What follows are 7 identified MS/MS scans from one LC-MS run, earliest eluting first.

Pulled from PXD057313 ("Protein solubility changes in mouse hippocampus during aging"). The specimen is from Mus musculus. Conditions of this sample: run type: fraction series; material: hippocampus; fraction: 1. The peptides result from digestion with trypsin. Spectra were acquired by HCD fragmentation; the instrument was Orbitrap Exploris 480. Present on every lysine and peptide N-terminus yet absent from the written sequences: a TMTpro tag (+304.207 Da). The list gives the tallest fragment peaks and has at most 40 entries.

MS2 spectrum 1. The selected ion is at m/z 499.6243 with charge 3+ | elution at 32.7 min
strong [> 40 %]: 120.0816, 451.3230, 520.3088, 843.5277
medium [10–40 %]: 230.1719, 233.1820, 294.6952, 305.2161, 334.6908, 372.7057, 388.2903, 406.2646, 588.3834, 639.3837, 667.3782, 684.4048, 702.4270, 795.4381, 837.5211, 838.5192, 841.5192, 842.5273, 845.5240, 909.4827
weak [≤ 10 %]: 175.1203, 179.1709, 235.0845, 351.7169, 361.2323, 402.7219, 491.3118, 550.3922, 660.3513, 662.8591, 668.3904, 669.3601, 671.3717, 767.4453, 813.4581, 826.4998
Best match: TNFQNHK
Match confidence: 99%
Formula: C54[13C]14H107N15[15N]4O18 | Bond coverage: 6 of 6 | Measured neutral mass: 1495.851 Da
Labelled peaks: 120.0816 -> imm. F, 520.3088 -> b2, 451.3230 -> y1, 667.3782 -> b3, 305.2161 -> tag ion, 588.3834 -> y2, 294.6952 -> y2(2+), 406.2646 -> b1, 639.3837 -> a3, 795.4381 -> b4, 909.4827 -> b5, 702.4270 -> y3, 813.4581 -> y4-NH3, 767.4453 -> a4, 351.7169 -> y3(2+)

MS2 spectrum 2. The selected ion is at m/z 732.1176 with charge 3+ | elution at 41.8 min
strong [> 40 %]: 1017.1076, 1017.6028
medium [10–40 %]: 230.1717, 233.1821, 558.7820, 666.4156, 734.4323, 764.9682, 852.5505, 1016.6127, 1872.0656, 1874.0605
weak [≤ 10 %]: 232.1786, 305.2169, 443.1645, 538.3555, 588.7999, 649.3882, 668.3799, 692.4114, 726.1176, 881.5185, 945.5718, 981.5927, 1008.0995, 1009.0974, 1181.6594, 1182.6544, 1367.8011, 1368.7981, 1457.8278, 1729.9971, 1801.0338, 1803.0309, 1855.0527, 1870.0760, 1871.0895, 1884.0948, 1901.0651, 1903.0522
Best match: KDEKDQSK
Match confidence: 90%
Formula: C71[13C]28H168N16[15N]8O29 | Bond coverage: 5 of 7 | Measured neutral mass: 2193.331 Da
Labelled peaks: 666.4156 -> y3, 852.5505 -> b2, 764.9682 -> b5(2+), 981.5927 -> b3, 305.2169 -> tag ion, 538.3555 -> y2, 726.1176 -> prec-H2O(3+), 1457.8278 -> y7, 649.3882 -> y3-NH3

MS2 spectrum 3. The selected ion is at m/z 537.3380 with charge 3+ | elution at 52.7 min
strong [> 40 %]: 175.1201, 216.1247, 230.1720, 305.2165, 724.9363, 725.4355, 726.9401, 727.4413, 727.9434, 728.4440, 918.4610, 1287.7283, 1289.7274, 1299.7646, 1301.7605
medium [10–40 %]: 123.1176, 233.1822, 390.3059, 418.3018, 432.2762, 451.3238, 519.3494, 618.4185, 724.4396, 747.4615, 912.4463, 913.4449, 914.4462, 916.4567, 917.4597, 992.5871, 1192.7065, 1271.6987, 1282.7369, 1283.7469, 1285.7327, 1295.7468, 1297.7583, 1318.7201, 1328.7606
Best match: ITVEQQKR
Match confidence: 98%
Formula: C58[13C]14H126N16[15N]4O20 | Bond coverage: 5 of 7 | Measured neutral mass: 1608.992 Da
Labelled peaks: 175.1201 -> y1, 305.2165 -> tag ion, 418.3018 -> b1, 519.3494 -> b2, 1192.7065 -> y7, 618.4185 -> b3, 432.2762 -> y4(2+), 747.4615 -> b4, 992.5871 -> y5, 390.3059 -> a1

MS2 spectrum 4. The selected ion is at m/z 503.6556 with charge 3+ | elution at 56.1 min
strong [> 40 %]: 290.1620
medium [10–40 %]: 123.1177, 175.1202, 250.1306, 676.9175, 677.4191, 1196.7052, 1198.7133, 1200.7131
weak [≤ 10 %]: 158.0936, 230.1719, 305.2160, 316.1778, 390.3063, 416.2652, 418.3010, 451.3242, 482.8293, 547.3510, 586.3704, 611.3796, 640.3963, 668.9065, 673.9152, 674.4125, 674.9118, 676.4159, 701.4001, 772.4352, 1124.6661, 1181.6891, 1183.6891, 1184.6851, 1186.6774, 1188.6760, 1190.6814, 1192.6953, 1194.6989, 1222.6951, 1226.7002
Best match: KAGVEQLR
Match confidence: 90%
Formula: C54[13C]14H119N15[15N]4O18 | Bond coverage: 6 of 7 | Measured neutral mass: 1507.945 Da
Labelled peaks: 175.1202 -> y1, 547.3510 -> b5(2+), 305.2160 -> tag ion, 482.8293 -> b4(2+), 772.4352 -> y7, 416.2652 -> y3, 158.0936 -> y1-NH3, 611.3796 -> b6(2+), 701.4001 -> y6

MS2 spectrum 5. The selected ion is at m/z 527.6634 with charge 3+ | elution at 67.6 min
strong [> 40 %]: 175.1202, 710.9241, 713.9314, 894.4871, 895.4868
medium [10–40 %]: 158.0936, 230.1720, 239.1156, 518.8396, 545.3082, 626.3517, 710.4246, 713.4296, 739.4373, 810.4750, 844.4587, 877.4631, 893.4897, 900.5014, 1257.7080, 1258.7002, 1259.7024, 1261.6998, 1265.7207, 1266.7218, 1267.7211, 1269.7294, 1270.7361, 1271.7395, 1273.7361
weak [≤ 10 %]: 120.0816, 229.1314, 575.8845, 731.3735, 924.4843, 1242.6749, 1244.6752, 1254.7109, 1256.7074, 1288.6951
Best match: KLGELQER
Match confidence: 98%
Formula: C57[13C]14H123N15[15N]4O20 | Bond coverage: 4 of 7 | Measured neutral mass: 1579.968 Da
Labelled peaks: 175.1202 -> y1, 545.3082 -> y4, 158.0936 -> y1-NH3, 518.8396 -> b4(2+), 844.4587 -> y7, 731.3735 -> y6

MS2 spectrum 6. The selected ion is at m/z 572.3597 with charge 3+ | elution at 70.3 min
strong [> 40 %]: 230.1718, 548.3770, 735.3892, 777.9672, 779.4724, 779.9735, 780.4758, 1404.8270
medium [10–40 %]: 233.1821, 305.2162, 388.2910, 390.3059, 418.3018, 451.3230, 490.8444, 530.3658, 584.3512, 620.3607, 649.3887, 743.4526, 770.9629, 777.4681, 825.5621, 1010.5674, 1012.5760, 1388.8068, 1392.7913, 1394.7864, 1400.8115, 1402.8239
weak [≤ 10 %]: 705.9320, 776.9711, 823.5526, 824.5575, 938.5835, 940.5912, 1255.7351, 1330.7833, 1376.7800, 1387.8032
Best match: LSDDKPK
Match confidence: 99%
Formula: C58[13C]21H134N12[15N]6O22 | Bond coverage: 5 of 6 | Measured neutral mass: 1714.057 Da
Labelled peaks: 548.3770 -> y2, 735.3892 -> b4, 305.2162 -> tag ion, 620.3607 -> b3, 490.8444 -> y3(2+), 418.3018 -> b1, 451.3230 -> y1, 530.3658 -> y2-H2O, 584.3512 -> b5(2+), 649.3887 -> y6(2+), 390.3059 -> a1

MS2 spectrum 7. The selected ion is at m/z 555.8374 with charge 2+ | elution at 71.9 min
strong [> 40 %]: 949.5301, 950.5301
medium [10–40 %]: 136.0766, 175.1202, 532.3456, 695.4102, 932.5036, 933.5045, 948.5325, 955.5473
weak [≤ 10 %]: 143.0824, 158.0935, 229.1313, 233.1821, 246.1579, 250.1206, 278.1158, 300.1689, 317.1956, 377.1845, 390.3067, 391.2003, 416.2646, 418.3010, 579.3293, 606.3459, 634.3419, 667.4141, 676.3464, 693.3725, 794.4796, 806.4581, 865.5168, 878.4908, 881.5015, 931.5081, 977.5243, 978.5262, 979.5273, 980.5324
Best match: LNYVAAR
Match confidence: 99%
Formula: C44[13C]7H84N12[15N]2O13 | Bond coverage: 6 of 6 | Measured neutral mass: 1109.660 Da
Labelled peaks: 175.1202 -> y1, 695.4102 -> b3, 532.3456 -> b2, 136.0766 -> imm. Y, 794.4796 -> b4, 158.0935 -> y1-NH3, 865.5168 -> b5, 693.3725 -> y6, 667.4141 -> a3, 229.1313 -> y2-NH3, 377.1845 -> NYV internal, 676.3464 -> y6-NH3, 300.1689 -> y3-NH3, 579.3293 -> y5, 418.3010 -> b1, 317.1956 -> y3, 246.1579 -> y2, 416.2646 -> y4, 390.3067 -> a1